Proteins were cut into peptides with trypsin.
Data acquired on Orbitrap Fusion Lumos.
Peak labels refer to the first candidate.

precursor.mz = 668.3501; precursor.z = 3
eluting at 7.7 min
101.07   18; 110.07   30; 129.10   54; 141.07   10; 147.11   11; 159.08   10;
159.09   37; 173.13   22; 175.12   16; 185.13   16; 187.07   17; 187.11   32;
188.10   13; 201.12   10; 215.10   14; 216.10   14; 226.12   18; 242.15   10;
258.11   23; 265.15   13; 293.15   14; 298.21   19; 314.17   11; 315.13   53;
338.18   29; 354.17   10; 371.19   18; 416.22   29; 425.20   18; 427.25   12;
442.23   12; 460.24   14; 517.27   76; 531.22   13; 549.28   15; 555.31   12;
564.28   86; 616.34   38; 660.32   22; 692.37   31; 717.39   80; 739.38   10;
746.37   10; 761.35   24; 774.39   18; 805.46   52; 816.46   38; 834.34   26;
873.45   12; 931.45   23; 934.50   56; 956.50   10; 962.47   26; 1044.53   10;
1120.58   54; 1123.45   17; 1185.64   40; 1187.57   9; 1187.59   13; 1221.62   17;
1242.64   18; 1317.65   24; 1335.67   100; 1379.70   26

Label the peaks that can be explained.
{"101.07": "imm. Q", "110.07": "imm. H", "159.08": "a2", "175.12": "y1", "187.07": "b2", "315.13": "b3", "416.22": "y4", "517.27": "y5", "549.28": "int PLHGGS", "616.34": "y6", "717.39": "y7", "816.46": "y8", "962.47": "b10", "1187.57": "b12", "1242.64": "y13", "1379.70": "y14"}

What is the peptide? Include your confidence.
GEQVPLHGGSPQVTVTGPSR, probability 0.99

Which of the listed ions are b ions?
b2, b3, b10 and b12.

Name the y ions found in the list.
y1, y4, y5, y6, y7, y8, y13 and y14.

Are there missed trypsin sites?
Zero.